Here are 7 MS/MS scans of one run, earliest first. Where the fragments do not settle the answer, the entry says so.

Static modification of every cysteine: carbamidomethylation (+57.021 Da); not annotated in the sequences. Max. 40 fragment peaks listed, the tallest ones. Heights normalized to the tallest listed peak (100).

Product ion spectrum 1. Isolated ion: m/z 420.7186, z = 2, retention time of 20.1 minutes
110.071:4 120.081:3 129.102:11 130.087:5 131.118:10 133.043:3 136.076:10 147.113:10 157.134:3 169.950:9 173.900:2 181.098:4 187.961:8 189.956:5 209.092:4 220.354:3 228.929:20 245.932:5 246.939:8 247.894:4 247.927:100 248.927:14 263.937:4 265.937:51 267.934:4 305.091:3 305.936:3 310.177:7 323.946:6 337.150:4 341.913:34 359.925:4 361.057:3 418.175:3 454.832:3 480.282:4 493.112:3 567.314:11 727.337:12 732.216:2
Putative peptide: LCSGLYK (prob. 90%)
Measured neutral mass: 839.423 Da; Residues whose order the peaks leave open: L1-C2
Assignments: 147.11 [y1]; 310.18 [y2]; 480.28 [y4]; 567.31 [y5]; 418.18 [b4]; 129.10 [y1-H2O]; 130.09 [y1-NH3]; 133.04 [imm. C(cam)]; 136.08 [imm. Y]

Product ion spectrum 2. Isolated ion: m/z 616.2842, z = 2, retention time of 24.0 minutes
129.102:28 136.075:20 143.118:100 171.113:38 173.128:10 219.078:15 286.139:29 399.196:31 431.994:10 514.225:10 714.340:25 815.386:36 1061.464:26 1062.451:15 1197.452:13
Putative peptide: GIDMTSLDHDK (prob. 99%)
Measured neutral mass: 1230.554 Da; Residues whose order the peaks leave open: G1-I2, S6-L7, H9-K11
Assignments: 399.20 [y3]; 514.23 [y4]; 714.34 [y6]; 815.39 [y7]; 1061.46 [y9]; 171.11 [b2]; 286.14 [b3]; 129.10 [y1-H2O]; 143.12 [a2]

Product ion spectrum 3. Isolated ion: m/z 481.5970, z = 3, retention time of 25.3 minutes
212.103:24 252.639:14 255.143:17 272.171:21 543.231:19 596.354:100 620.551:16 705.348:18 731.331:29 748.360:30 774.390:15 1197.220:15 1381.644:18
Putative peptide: KYIDNNVPNLPR (prob. 90%)
Measured neutral mass: 1441.769 Da; Residues whose order the peaks leave open: K1-N6, P8-L10, P11-R12
Assignments: 272.17 [y2]; 596.35 [y5]; 748.36 [b6]; 255.14 [y2-NH3]; 731.33 [b6-NH3]; 212.10 [internal PN]

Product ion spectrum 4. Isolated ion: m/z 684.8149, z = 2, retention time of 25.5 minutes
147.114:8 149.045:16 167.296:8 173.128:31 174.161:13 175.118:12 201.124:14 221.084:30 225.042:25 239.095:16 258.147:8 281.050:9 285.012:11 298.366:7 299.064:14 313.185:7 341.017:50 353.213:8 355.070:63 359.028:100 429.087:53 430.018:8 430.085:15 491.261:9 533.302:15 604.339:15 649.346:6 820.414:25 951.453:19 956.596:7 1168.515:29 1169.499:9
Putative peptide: SLGCMSELQTSR (prob. 99%)
Measured neutral mass: 1367.615 Da; Residues whose order the peaks leave open: S1-L2, S6-E7, Q9-S11
Assignments: 175.12 [y1]; 491.26 [y4]; 604.34 [y5]; 820.41 [y7]; 951.45 [y8]; 1168.52 [y10]; 201.12 [b2]; 258.15 [b3]; 173.13 [a2]

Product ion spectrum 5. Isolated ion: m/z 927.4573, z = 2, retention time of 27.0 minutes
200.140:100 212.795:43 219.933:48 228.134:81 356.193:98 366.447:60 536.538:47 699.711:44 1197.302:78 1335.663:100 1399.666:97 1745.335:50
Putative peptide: NIQVPTTSYTM[Oxidation]NNNIK (prob. 60%); else none of these (prob. 40%)
Measured neutral mass: 1852.900 Da
Assignments: 1399.67 [y12]; 228.13 [b2]; 356.19 [b3]; 1335.66 [y12-CH4SO]; 200.14 [a2]

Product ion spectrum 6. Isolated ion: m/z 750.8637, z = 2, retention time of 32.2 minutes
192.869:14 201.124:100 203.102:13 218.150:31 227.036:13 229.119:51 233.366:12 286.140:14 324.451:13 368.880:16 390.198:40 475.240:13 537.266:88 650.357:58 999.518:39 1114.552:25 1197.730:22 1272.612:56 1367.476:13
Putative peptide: VEGTDSYVIFGDAK (prob. 99%)
Measured neutral mass: 1499.713 Da; Residues whose order the peaks leave open: V1-E2, S6-V8, G11-D12, A13-K14
Assignments: 218.15 [y2]; 390.20 [y4]; 537.27 [y5]; 650.36 [y6]; 999.52 [y9]; 1114.55 [y10]; 1272.61 [y12]; 229.12 [b2]; 286.14 [b3]; 201.12 [a2]

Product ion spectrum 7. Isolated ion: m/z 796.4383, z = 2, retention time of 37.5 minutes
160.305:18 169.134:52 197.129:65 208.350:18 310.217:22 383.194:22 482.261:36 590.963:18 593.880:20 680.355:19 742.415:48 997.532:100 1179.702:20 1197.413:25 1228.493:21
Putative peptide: GDLPVIPSAPVDLNGK (prob. 90%)
Measured neutral mass: 1590.862 Da; Residues whose order the peaks leave open: G1-P4, P7-A9, P10-K16
Assignments: 742.42 [y7]; 997.53 [y10]; 383.19 [b4]; 482.26 [b5]; 169.13 [internal PV-CO]; 197.13 [internal PV]

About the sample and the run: The study asks how the CCCH zinc finger protein MD3 controls male gametocyte development in Plasmodium falciparum. Proximity labelling (BioID) of MD3 in gametocytes, followed by mass spectrometry of the biotinylated proteins, was used to map its interaction network. Conditions of this sample: organism: Plasmodium falciparum. Digestion: trypsin. The technique used to fragment the peptides was HCD.